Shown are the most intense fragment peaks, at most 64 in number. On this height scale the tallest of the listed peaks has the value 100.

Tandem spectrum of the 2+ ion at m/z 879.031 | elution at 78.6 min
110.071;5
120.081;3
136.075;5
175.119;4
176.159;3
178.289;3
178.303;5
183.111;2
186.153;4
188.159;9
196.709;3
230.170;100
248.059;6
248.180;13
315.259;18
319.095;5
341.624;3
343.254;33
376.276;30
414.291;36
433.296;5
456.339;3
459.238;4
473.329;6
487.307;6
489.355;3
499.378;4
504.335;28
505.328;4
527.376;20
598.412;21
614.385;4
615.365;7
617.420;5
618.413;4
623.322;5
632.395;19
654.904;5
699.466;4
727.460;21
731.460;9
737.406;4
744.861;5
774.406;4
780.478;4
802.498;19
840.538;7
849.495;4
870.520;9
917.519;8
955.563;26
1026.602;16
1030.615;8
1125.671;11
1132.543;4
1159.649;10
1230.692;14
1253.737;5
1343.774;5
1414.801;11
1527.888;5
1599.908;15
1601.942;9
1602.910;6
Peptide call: (+229.16)-LALAELDAVQQK(+229.16) - very high
Modified residues: a TMT 6/10/11-plex tag on the N-terminus and a TMT 6/10/11-plex tag on K12 | Formula: C73[13C]8H139N17[15N]2O23 | Calculated monoisotopic mass: 1756.0500 Da | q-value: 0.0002 | Source protein: Hyaluronan mediated motility receptor (Hmmr, Q00547) | Location: 380-391 | Organism: Mus musculus | Measured neutral mass: 1756.047 Da
Fragment matches:
110.071;5 "unknown"
120.081;3 "unknown"
136.075;5 "unknown"
175.119;4 "unknown"
176.159;3 "unknown"
178.289;3 "unknown"
178.303;5 "unknown"
183.111;2 "unknown"
186.153;4 "unknown"
188.159;9 "unknown"
196.709;3 "unknown"
230.170;100 "cleaved tag"
248.059;6 "unknown"
248.180;13 "unknown"
315.259;18 "a_1"
319.095;5 "unknown"
341.624;3 "unknown"
343.254;33 "b_1"
376.276;30 "y_1"
414.291;36 "b_2"
433.296;5 "unknown"
456.339;3 "unknown"
459.238;4 "unknown"
473.329;6 "unknown"
487.307;6 "y_2-NH3"
489.355;3 "unknown"
499.378;4 "a_3"
504.335;28 "y_2"
505.328;4 "unknown"
527.376;20 "b_3"
598.412;21 "b_4"
614.385;4 "y_3-H2O"
615.365;7 "y_3-NH3"
617.420;5 "unknown"
618.413;4 "unknown"
623.322;5 "unknown"
632.395;19 "y_3"
654.904;5 "unknown"
699.466;4 "unknown"
727.460;21 "b_5"
731.460;9 "y_4"
737.406;4 "unknown"
744.861;5 "unknown"
774.406;4 "unknown"
780.478;4 "unknown"
802.498;19 "y_5"
840.538;7 "b_6"
849.495;4 "unknown"
870.520;9 "parent-NH3 2+"
917.519;8 "y_6"
955.563;26 "b_7"
1026.602;16 "b_8"
1030.615;8 "y_7"
1125.671;11 "b_9"
1132.543;4 "unknown"
1159.649;10 "y_8"
1230.692;14 "y_9"
1253.737;5 "b_10"
1343.774;5 "y_10"
1414.801;11 "y_11"
1527.888;5 "unknown"
1599.908;15 "unknown"
1601.942;9 "unknown"
1602.910;6 "unknown"

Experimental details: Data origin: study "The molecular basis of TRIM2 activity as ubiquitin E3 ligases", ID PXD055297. Organisms in this study: Homo sapiens and Mus musculus. Sample details: method: TMT isobaric labelling, high pH reversed-phase fractionation, nanoLC-MS/MS DDA; fraction: fraction 3. Peptides were produced with trypsin as the protease. Fragmented using HCD.